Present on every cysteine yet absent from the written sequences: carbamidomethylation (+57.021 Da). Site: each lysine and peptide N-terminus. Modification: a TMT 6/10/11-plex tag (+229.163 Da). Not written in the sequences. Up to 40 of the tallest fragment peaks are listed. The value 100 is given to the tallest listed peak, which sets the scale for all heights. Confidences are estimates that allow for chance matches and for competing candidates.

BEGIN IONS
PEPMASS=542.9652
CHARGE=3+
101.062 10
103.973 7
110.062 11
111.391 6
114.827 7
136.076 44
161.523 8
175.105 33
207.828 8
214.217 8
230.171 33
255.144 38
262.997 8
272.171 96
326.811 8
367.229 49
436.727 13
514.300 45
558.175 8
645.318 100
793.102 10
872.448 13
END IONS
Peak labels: 272.171 y2; 514.300 y4; 367.229 b1; 645.318 b3; 872.448 b5; 436.727 b5^2+; 255.144 y2-NH3; 136.076 imm. Y; 230.171 cleaved tag
Rank 1: HYDLNQLLEPR [0.99]
Modified residues: only the fixed ones | Molecular formula: C70[13C]4H116N19[15N]O21 | Share of listed intensity explained: 77% | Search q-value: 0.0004 | Source protein: Nuclear pore complex protein Nup98-Nup96 (NUP98, P52948) | Organism: Homo sapiens | Neutral mass: 1625.874 Da | Residues the ladder does not order: Y2-D3, L4-N5, Q6-L7, L8-E9, P10-R11

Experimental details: Origin (species): Homo sapiens. Conditions of this sample: material: secretome (cell culture supernatant). Proteins were subjected to digestion with trypsin. The data come from Q Exactive.